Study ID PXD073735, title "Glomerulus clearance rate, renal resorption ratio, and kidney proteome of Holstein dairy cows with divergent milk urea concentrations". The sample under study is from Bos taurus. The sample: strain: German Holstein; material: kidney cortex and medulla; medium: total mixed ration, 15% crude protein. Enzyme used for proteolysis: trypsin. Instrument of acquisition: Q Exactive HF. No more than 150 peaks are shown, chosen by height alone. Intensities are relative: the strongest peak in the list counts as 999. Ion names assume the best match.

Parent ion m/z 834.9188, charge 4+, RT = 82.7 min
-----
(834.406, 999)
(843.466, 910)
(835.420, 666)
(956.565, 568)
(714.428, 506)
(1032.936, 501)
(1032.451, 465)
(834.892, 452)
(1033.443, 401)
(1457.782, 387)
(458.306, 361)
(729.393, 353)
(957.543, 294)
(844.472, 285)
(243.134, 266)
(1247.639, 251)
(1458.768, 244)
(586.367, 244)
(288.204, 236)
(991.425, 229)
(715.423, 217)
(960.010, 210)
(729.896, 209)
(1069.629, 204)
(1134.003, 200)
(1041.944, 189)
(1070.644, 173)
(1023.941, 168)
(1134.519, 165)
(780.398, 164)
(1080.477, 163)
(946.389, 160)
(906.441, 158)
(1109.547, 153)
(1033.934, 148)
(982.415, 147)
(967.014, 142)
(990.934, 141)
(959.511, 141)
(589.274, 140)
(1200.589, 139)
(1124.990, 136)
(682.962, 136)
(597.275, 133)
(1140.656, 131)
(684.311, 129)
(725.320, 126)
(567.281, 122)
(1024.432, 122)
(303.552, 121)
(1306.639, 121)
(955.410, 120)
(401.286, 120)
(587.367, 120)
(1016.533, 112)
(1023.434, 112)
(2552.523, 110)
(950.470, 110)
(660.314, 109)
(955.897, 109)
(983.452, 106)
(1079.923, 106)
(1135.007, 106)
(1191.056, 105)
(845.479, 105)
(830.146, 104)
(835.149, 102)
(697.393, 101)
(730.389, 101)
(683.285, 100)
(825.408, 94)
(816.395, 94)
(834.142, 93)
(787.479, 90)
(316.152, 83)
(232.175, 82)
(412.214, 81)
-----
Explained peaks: y2 (288.204); y3 (401.286); y4 (458.306); y5 (586.367); y5 isotope (587.367); b13(2+) (684.311); y6-NH3 (697.393); y6 (714.428); y7 (843.466); y7 isotope (844.472); y7 2nd isotope (845.479); y8 (956.565); y9 (1069.629); b22(2+) (1134.519); y10 (1140.656); b23(2+) (1191.056)
Best hit: LCQPEGIHICDGTEAENTATLALLEQQGLIR
P(correct): 90%
Modified residues: none; Elemental formula: C141H234N40O49S2; Theoretical neutral mass: 3335.6490 Da; Error: -0.9 ppm; Matched intensity: 27%; Bond coverage: 10 of 30; Protein: Phosphoenolpyruvate carboxykinase [GTP], mitochondrial (PCK2, F1MDS3); Measured neutral mass: 3335.646 Da